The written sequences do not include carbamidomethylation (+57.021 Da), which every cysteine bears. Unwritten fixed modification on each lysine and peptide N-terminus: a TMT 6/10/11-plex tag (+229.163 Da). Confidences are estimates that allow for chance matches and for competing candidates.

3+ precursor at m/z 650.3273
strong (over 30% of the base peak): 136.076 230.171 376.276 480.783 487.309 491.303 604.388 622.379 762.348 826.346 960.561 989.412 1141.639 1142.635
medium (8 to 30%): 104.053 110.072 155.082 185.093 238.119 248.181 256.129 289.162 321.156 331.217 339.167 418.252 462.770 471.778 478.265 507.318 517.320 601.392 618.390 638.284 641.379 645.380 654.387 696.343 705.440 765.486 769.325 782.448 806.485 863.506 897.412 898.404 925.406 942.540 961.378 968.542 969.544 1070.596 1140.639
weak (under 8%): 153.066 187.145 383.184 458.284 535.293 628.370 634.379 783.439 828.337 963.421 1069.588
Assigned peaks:
104.053,Imm-M
136.076,Imm-Y
155.082,int PG
230.171,tag ion
238.119,int PGT-H2O
256.129,int PGT
376.276,y1
471.778,y7-H2O^2+
480.783,y7^2+
491.303,y2
604.388,y3
638.284,b3
705.440,y4
762.348,b5-CH4SO
769.325,b4
806.485,y5
826.346,b5
863.506,y6
942.540,y7-H2O
960.561,y7
989.412,b6
Interpretation: M(ox)TCMGYPGTTLDK 98%
Calculated mass: 1947.9510 Da
Precursor mass error: +4.7 ppm
Backbone bonds with an ion: 10 of 12
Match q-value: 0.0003

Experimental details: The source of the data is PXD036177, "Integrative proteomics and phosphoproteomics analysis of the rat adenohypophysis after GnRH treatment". The origin of the sample is Rattus norvegicus. The sample: material: adenohypophysis; multiplexed conditions: negative control and GnRH (gonadorelin) treated. The enzyme used for digestion was trypsin. Instrument = Q Exactive HF; fragmentation = HCD.